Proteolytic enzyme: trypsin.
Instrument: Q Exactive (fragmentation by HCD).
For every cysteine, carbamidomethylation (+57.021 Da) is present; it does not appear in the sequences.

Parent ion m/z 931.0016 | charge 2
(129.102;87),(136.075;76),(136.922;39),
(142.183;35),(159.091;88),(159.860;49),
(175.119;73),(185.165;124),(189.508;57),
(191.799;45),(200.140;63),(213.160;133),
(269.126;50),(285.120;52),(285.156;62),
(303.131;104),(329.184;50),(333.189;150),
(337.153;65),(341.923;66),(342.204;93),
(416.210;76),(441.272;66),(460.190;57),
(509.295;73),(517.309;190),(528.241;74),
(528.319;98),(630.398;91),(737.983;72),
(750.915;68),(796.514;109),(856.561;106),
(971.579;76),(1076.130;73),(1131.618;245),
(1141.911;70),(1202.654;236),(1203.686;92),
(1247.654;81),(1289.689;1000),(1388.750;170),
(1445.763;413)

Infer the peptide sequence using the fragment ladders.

The precursor ion (m/z 931.0016, charge 2+) has a neutral mass of 1859.989 Da.

The y ions, taken from the C-terminus, build up from water plus a proton (19.018):
y1 175.119: +156.101 = R
y3 333.189: +158.070 = possibly A + S, or G + T
y5 517.309: +184.120 = possibly A + L/I
y6 630.398: +113.089 = L/I
y8 856.561: +226.163 = a gap consistent with L/I + L/I
y9 971.579: +115.018 = D
y10 1131.618: +160.039 = C(+57.02)
y11 1202.654: +71.036 = A
y12 1289.689: +87.035 = S
y13 1388.750: +99.061 = V
y14 1445.763: +57.013 = G
Remainder from the last y ion to MH+: 415.23 = a gap (residues unknown)

The b series goes from the N-terminus, and its starting value is a proton (1.007):
b? 303.131: +302.124 = a gap (residues unknown)
b? 416.210: +113.079 = L/I

Together the steps give [gap 302.124]LGVSACD[gap 226.163]L[gap 184.120][gap 158.070]R, with each open stretch written as its mass. L is written for L/I.

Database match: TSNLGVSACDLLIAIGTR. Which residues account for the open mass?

TSN accounts for the 302.124 gap (calc. 302.123).
LL accounts for the 226.163 gap (calc. 226.168).
AI accounts for the 184.120 gap (calc. 184.121).
GT accounts for the 158.070 gap (calc. 158.069).
The peptide's calculated mass is 1859.977 Da.

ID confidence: near certain, 99%
Annotated peaks:
m/z 1289.689: y12
m/z 1445.763: y14
m/z 1131.618: y10
m/z 1202.654: y11
m/z 517.309: y5
m/z 1388.750: y13
m/z 333.189: y3
m/z 856.561: y8
m/z 303.131: b3
m/z 342.204: internal-DLL
m/z 630.398: y6
m/z 971.579: y9
m/z 416.210: b4
m/z 175.119: y1
m/z 285.156: internal-NLG
m/z 285.120: b3-H2O